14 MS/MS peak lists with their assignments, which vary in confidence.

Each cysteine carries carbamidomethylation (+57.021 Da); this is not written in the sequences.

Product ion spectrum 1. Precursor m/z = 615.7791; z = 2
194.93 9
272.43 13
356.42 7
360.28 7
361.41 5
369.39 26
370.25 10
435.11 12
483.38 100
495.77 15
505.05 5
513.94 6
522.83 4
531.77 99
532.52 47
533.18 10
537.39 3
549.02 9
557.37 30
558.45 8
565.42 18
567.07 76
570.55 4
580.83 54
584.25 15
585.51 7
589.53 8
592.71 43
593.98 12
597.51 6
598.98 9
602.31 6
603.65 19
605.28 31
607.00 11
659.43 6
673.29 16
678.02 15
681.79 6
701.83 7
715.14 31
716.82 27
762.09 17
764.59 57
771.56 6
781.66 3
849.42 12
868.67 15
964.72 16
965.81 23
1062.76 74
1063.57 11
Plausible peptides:
1. APPPSSTGS[Phospho]PPR | uncertain
2. APPPS[Phospho]STGSPPR | outside chance
3. APPPSS[Phospho]TGSPPR | outside chance
4. APPPSST[Phospho]GSPPR | outside chance
The peaks do not settle the modification site.
Species: Arabidopsis thaliana
Fragment ions, assuming the first: 272.43: y2 | 369.39: y3 | 435.11: y8(2+) | 531.77: y11-H3PO4(2+) or y10(2+) | 537.39: b6 | 567.07: parent-H3PO4(2+) | 607.00: parent-H2O(2+) | 764.59: b9-H3PO4 | 781.66: y7 | 868.67: y8 | 964.72: y10-H3PO4 | 965.81: y9 | 1062.76: y10 | 1063.57: y10 isotope

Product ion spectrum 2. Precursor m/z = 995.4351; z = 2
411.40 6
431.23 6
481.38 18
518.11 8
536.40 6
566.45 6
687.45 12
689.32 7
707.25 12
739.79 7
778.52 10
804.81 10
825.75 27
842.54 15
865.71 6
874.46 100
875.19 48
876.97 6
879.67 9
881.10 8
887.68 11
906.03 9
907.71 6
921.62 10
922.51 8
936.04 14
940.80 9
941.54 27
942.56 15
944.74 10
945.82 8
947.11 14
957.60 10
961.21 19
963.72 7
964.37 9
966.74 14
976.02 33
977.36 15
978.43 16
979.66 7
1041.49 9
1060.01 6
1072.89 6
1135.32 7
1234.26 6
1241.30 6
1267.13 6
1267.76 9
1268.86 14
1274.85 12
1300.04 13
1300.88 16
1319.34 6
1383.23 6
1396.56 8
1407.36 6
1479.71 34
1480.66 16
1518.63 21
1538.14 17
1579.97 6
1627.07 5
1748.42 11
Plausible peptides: no reliable match

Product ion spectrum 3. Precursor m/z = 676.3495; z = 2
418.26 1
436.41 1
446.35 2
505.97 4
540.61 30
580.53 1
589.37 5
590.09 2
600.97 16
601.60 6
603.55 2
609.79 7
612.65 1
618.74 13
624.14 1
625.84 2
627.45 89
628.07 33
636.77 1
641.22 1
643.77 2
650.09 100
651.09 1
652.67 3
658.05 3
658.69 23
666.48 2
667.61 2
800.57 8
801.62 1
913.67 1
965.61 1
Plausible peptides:
1. SSPS[Phospho]LPKETVVK | favoured
2. S[Phospho]SPSLPKETVVK | outside chance
3. SS[Phospho]PSLPKETVVK | outside chance
The peaks do not settle the modification site.
Fragment ions, assuming the first: 540.61: y10-H3PO4(2+) or y9(2+) | 589.37: y10(2+) | 603.55: b11(2+) | 627.45: parent-H3PO4(2+) | 800.57: y7 | 801.62: y7 isotope

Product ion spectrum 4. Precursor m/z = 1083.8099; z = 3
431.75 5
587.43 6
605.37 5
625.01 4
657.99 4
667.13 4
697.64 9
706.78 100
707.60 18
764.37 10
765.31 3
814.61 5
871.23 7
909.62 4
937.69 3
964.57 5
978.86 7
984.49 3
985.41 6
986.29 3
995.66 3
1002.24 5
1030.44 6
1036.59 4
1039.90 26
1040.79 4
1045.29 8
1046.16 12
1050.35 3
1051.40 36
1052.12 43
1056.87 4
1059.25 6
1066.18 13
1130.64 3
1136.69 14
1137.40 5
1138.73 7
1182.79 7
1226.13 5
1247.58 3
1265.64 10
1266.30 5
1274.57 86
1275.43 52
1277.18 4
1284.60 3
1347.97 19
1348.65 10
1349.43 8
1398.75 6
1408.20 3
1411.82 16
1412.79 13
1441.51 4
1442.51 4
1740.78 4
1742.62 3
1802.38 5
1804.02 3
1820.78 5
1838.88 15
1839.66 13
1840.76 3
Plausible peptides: no peptide assigned

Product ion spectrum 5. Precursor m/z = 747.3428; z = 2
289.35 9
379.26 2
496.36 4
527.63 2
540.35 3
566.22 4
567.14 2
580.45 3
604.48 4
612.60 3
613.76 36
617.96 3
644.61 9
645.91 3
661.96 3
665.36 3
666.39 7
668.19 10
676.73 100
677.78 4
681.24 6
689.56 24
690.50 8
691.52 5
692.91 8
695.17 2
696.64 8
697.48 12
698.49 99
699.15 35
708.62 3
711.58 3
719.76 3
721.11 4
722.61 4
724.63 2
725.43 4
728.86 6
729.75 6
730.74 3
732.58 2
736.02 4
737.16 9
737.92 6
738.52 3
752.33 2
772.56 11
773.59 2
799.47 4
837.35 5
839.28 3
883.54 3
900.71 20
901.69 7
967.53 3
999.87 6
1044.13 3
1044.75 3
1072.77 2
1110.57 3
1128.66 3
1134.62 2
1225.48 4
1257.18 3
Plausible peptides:
1. TS[Phospho]PEVQQNQLGGR | probable
2. T[Phospho]SPEVQQNQLGGR | outside chance
The peaks do not settle the modification site.
Modified residues: phosphorylation on S2
Fragment ions, assuming the first: 289.35: y3 | 496.36: b5-H3PO4 | 613.76: y11(2+) | 644.61: y6 | 698.49: parent-H3PO4(2+) | 722.61: b6 | 738.52: parent-H2O(2+) | 772.56: y7 | 773.59: y7 isotope | 883.54: y8-NH3 | 900.71: y8 | 901.69: y8 isotope | 999.87: y9

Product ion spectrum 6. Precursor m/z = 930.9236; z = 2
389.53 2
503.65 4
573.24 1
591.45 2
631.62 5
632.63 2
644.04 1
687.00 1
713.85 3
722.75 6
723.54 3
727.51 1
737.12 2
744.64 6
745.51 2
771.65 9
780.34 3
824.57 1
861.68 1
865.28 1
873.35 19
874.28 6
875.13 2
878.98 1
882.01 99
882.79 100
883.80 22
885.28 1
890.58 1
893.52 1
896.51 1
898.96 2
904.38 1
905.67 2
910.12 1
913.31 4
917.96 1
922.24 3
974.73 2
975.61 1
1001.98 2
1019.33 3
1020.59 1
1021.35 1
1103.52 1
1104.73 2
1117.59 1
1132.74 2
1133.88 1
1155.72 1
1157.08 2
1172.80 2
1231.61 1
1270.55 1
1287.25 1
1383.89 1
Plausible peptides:
1. GFDASLS[Phospho]EDDIKNTLR | probable
Modified residues: phosphorylation on S7; Species: Arabidopsis thaliana
Fragment ions: 503.65: y4 | 631.62: y5 | 632.63: y5 isotope | 722.75: y13-H3PO4(2+) | 737.12: b13(2+) | 744.64: y6 | 745.51: y6 isotope | 771.65: y13(2+) | 780.34: y14-H3PO4(2+) | 882.01: parent-H3PO4(2+) | 922.24: parent-H2O(2+) | 974.73: y8 | 975.61: y8 isotope | 1019.33: b10-H3PO4 | 1132.74: b11-H3PO4 | 1133.88: b11-H3PO4 isotope | 1172.80: y10-H3PO4

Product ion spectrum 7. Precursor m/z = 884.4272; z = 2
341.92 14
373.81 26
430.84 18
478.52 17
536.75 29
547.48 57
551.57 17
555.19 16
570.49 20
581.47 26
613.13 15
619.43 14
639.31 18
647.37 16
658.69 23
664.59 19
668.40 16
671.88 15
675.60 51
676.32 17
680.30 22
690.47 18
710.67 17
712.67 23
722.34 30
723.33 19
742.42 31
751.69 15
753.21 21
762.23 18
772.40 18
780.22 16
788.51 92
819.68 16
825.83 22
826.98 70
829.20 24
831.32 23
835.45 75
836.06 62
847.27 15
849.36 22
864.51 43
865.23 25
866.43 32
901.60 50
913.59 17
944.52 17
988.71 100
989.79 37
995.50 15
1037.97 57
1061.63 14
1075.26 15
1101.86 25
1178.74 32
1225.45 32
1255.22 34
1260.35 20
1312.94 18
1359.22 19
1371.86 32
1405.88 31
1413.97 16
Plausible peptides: none found

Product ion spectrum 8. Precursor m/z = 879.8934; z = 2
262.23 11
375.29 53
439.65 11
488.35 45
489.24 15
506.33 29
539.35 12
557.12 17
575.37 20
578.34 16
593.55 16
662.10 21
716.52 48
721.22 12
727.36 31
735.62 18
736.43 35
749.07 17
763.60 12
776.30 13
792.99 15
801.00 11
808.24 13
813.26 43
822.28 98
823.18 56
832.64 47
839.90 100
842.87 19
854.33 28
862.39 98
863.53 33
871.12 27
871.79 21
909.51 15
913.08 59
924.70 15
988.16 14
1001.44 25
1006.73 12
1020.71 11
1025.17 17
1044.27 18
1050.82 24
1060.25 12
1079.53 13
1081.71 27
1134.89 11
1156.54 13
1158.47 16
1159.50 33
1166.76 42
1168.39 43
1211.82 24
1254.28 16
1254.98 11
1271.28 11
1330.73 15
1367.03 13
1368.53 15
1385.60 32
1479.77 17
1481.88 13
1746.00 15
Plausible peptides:
1. SSDTDSSS[Phospho]PVDLLLSR | probable
Modified residues: phosphorylation on S8
Fragment ions: 262.23: y2 or a3 | 375.29: y3 | 488.35: y4 | 489.24: y4 isotope | 506.33: b5 | 575.37: b6-H2O | 716.52: y6 | 735.62: y13(2+) | 792.99: y14(2+) | 871.12: parent-H2O(2+) | 871.79: parent-NH3(2+) | 1079.53: y9 | 1158.47: b11 | 1166.76: y10 | 1368.53: y12 | 1479.77: b14-H2O

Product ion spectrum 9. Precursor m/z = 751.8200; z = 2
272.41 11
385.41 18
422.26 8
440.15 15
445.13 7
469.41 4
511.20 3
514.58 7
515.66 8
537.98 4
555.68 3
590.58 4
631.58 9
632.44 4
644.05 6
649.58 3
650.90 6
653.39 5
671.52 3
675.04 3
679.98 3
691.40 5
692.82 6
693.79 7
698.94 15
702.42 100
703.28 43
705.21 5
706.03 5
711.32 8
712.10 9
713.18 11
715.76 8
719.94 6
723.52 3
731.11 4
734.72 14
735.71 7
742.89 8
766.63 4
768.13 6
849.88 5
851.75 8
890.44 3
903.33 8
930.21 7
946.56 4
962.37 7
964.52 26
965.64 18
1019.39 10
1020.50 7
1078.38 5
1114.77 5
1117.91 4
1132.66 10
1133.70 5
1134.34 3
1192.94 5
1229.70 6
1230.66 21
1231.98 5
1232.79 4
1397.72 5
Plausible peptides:
1. AAS[Phospho]DIDDGYELPR picked at isotope +1 | secure
Modified residues: phosphorylation on S3
Fragment ions: 272.41: y2 | 385.41: y3 | 514.58: y4 | 631.58: y11-H3PO4(2+) | 653.39: b6 | 702.42: parent-H3PO4(2+) | 734.72: y6 | 735.71: y6 isotope | 890.44: b9-H3PO4 | 946.56: y8-H2O | 964.52: y8 | 965.64: y8 isotope | 1019.39: b10-H3PO4 | 1020.50: b10-H3PO4 isotope | 1132.66: b11-H3PO4 | 1133.70: b11-H3PO4 isotope | 1229.70: b12-H3PO4 | 1230.66: b11

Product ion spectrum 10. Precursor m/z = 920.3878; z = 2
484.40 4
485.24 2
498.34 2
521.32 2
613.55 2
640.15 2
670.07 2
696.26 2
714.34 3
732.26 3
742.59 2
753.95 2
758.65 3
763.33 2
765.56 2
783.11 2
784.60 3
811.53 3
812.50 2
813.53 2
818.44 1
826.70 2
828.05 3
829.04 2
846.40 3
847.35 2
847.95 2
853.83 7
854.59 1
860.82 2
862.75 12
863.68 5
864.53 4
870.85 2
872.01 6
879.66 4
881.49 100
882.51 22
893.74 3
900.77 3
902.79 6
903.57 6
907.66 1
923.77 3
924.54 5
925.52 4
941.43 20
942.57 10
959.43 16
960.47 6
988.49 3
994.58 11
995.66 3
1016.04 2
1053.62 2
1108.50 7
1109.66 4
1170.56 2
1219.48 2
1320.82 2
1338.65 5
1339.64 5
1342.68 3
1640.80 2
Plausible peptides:
1. TVDGETENLPNGDSS[Phospho]PK | favoured
2. TVDGETENLPNGDS[Phospho]SPK | outside chance
The peaks do not settle the modification site.
Species: Arabidopsis thaliana
Fragment ions, assuming the first: 484.40: b5-H2O | 485.24: b5-H2O isotope | 498.34: y4 | 714.34: b7-H2O | 732.26: b7 | 846.40: b8 | 847.35: b8 isotope | 881.49: y8 | 882.51: y8 isotope | 941.43: b9-H2O | 959.43: b9 | 960.47: b9 isotope | 994.58: y9 | 995.66: y9 isotope | 1108.50: y10 | 1109.66: y10 isotope | 1170.56: b11 | 1338.65: y12 | 1342.68: b13 | 1640.80: y16-H3PO4

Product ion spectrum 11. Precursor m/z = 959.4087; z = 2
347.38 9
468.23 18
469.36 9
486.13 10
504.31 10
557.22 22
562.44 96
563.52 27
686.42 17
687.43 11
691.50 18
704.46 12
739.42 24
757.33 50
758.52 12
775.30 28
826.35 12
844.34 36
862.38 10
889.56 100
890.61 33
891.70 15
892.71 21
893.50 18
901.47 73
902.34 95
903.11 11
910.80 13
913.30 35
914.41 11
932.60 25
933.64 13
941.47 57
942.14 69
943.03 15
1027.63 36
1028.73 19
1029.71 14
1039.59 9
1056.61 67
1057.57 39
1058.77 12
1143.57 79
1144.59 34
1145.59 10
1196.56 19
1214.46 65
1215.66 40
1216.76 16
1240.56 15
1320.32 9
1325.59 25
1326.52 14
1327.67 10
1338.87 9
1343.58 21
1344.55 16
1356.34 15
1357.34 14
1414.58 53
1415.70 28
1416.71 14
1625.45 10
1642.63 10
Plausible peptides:
1. ETSSVAEASS[Phospho]PTESQATR | probable
Modified residues: phosphorylation on S10
Fragment ions: 347.38: y3 | 486.13: b5-H2O | 504.31: b5 | 557.22: b6-H2O | 562.44: y5 | 563.52: y5 isotope | 686.42: b7-H2O | 691.50: y6 | 704.46: b7 | 757.33: b8-H2O or y14(2+) | 775.30: b8 | 844.34: y16(2+) or b9-H2O | 862.38: b9 | 889.56: y8 | 890.61: y8 isotope | 910.80: parent-H3PO4(2+) | 1039.59: y9-NH3 | 1056.61: y9 | 1057.57: y9 isotope | 1143.57: y10 | 1144.59: y10 isotope | 1196.56: y11-H2O | 1214.46: y11 | 1215.66: y11 isotope | 1325.59: y12-H2O | 1326.52: y12-H2O isotope | 1343.58: y12 | 1344.55: y12 isotope | 1414.58: y13 | 1642.63: b16

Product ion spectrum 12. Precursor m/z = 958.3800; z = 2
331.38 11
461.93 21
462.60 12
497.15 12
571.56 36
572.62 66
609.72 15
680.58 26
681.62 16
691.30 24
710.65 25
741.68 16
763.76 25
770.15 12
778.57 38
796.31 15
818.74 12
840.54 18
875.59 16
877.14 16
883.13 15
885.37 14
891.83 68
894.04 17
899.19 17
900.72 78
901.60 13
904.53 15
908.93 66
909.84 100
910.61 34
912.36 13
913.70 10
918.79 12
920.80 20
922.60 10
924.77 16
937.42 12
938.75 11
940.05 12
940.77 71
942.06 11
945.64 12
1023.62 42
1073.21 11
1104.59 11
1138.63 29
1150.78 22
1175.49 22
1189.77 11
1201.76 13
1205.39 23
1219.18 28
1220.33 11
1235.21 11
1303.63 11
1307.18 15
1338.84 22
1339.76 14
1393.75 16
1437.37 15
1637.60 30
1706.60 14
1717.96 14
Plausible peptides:
1. FDS[Phospho]FNSN[Deamidated]NNDAFSLSR | favoured
2. FDS[Phospho]FN[Deamidated]SNNNDAFSLSR | outside chance
3. FDSFNS[Phospho]NN[Deamidated]NDAFSLSR | outside chance
The peaks do not settle the modification site.
Fragment ions, assuming the first: 462.60: y4 | 680.58: y6 | 691.30: b5 | 778.57: b6 or y14-H3PO4(2+) | 909.84: parent-H3PO4(2+) | 1023.62: y9 | 1104.59: b9-NH3 | 1138.63: y10 | 1637.60: b14-NH3

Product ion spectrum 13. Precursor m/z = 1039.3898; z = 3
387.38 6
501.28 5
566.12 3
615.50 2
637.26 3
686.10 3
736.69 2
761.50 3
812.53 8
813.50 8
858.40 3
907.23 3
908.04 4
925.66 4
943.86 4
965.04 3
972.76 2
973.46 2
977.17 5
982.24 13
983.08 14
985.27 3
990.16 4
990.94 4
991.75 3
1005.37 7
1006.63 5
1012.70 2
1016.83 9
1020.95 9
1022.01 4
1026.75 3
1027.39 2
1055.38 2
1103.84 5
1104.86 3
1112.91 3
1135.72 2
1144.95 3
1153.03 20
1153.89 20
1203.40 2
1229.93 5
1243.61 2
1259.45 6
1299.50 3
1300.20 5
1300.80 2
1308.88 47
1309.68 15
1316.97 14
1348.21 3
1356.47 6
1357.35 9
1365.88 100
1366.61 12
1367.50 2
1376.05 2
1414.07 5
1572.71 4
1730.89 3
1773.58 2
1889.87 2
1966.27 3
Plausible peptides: unknown

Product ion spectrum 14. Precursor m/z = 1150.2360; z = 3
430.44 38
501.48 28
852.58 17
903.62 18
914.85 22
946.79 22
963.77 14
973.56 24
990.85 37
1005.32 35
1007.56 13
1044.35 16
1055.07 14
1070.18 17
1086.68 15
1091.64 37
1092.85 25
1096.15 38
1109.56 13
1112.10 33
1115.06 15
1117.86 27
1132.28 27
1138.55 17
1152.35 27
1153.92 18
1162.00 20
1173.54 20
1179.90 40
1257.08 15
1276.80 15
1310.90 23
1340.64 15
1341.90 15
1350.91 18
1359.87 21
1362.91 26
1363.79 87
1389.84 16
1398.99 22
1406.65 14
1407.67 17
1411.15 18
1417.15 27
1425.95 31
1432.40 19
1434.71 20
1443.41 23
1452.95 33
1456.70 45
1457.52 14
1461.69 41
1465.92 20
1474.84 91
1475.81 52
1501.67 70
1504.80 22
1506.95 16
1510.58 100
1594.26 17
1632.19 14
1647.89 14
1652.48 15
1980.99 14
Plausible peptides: not identified

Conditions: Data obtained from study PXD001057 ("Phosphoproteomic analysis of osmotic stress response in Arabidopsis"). The analysed material came from Arabidopsis thaliana. Seedlings grown in liquid culture 10 d with 14N or 15N nitrogen; mixed 1:1 (treated/control); soluble proteins methanol/chloroform precipitated, trypsin digested, SCX fractionated, TiO2 phosphopeptide enrichment, LC-MS/MS on LTQ Orbitrap. The experiment used LTQ Orbitrap as its mass spectrometer. The fragment scans are low resolution (about ±0.5 m/z).